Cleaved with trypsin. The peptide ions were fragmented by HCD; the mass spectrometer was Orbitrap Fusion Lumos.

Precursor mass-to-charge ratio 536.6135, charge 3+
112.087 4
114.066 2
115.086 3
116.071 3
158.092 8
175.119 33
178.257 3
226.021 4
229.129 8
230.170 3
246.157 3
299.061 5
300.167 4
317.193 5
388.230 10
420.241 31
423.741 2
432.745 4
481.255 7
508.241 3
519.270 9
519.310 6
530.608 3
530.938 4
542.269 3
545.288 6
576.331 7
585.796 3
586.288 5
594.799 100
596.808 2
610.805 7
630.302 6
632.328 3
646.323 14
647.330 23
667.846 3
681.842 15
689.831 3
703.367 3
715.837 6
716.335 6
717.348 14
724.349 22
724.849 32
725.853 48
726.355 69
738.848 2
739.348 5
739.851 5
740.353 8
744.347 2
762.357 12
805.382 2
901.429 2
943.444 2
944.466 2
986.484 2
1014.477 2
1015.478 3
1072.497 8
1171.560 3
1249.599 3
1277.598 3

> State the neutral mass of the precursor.
With 1.00728 as the proton mass, (m/z − 1.00728) × 3 = 1606.819 Da.

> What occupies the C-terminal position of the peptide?
R = arginine.

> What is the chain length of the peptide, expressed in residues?
It has 12 residues.

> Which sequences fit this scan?
[TMTpro]-DVGNRDQMAAAR
ID confidence: firm

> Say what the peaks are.
112.087: immonium R-NH3, 158.092: y1-NH3, 175.119: y1, 229.129: y2-NH3, 246.157: y2, 300.167: y3-NH3, 317.193: y3, 388.230: y4, 420.241: b1, 423.741: b5^2+, 481.255: b6^2+, 508.241: y9-NH3^2+, 519.270: y5, 519.310: b2, 530.608: prec-H2O^3+, 530.938: prec-NH3^3+, 545.288: b7^2+, 576.331: b3, 585.796: y11-H2O^2+, 586.288: y11-NH3^2+, 594.799: y11^2+, 610.805: b8^2+, 630.302: y6-NH3, 646.323: b9^2+, 647.330: y6, 681.842: b10^2+, 744.347: y7-H2O, 762.357: y7, 901.429: y8-NH3, 1015.478: y9-NH3, 1072.497: y10-NH3, 1171.560: y11-NH3

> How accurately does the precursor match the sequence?
Error +1.0 ppm vs. calculated m/z 536.6130.